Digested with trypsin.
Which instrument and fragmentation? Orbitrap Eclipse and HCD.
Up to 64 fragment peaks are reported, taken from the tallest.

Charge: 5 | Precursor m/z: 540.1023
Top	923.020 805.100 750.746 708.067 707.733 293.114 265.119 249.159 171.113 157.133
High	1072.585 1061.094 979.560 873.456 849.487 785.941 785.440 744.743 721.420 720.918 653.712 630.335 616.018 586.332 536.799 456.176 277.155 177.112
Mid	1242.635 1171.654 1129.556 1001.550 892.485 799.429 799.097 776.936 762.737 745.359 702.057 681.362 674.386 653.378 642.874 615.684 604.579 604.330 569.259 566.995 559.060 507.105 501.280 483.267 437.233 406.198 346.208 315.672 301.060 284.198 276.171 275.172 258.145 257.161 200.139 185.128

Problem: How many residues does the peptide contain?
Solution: Residues: 23.

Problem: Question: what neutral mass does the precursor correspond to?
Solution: Result 2695.475 Da; calc: (m/z − 1.00728) × 5.

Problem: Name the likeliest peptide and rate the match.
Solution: VAIYEYLFKEGVIVAKKDFHAQK
Match probability: 99%

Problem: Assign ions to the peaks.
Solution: internal-AI-CO = 157.133 | b2+ = 171.113 | internal-AI = 185.128 | internal-AK = 200.139 | internal-IY-CO = 249.159 | y2-H2O+ = 257.161 | y2-NH3+ = 258.145 | internal-YE-CO = 265.119 | y2+ = 275.172 | internal-FK = 276.171 | internal-IY = 277.155 | b3+ = 284.198 | internal-YE = 293.114 | y5++ = 315.672 | y3+ = 346.208 | internal-IYE = 406.198 | y7++ = 437.233 | internal-YEY = 456.176 | y4+ = 483.267 | y8++ = 501.280 | y9++ = 536.799 | internal-IYEY = 569.259 | y10++ = 586.332 | y16+++ = 615.684 | y16+++ iso1 = 616.018 | y5+ = 630.335 | y11++ = 642.874 | y17+++ = 653.378 | y17+++ iso1 = 653.712 | y18+++ = 707.733 | y18+++ iso1 = 708.067 | y13++ = 720.918 | y13++ iso1 = 721.420 | y6+ = 745.359 | y19+++ = 750.746 | y14++ = 785.440 | y14++ iso1 = 785.941 | y20+++ = 805.100 | y15++ = 849.487 | y7+ = 873.456 | y16++ = 923.020 | y17++ = 979.560 | y8+ = 1001.550 | y18++ = 1061.094 | y9+ = 1072.585 | y10+ = 1171.654

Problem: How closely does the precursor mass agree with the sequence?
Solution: We calculate m/z 540.1020, so the error is +0.5 ppm.

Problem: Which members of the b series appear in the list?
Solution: b2 and b3.

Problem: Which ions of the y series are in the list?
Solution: y2, y3, y4, y5, y6, y7, y8, y9, y10, y11, y13, y14, y15, y16, y17, y18, y19 and y20.